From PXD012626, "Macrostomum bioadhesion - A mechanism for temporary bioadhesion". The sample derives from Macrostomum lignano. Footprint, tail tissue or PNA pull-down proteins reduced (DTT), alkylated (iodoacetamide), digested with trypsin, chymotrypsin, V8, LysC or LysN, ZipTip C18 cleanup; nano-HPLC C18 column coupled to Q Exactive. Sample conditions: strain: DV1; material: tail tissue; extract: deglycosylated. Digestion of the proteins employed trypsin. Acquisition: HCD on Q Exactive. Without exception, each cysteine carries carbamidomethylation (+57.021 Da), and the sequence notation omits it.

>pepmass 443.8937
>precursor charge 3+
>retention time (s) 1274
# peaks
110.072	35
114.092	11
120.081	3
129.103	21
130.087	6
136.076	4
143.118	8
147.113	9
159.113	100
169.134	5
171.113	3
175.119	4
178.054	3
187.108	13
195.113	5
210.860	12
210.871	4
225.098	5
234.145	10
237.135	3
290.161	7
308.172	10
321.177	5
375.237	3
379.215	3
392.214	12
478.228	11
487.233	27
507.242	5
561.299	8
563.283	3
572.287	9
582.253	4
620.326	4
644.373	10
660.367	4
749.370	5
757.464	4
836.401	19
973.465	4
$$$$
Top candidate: SVAVHSEIDASSK - 0.99
Precursor mass error: +1.5 ppm; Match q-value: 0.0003; Neutral mass: 1328.659 Da; Order not shown by the fragments: S1-V2, A3-V4
Peaks accounted for: 147.113 (y1) | 234.145 (y2) | 321.177 (y3) | 392.214 (y4) | 507.242 (y5) | 620.326 (y6) | 749.370 (y7) | 836.401 (y8) | 973.465 (y9) | 487.233 (y9++) | 572.287 (y11++) | 187.108 (b2) | 129.103 (y1-H2O) | 130.087 (y1-NH3) | 478.228 (y9-H2O++) | 159.113 (a2) | 143.118 (VA-CO internal) | 171.113 (VA internal) | 225.098 (HS internal) | 237.135 (VH internal) | 308.172 (AVH internal) | 110.072 (imm. H)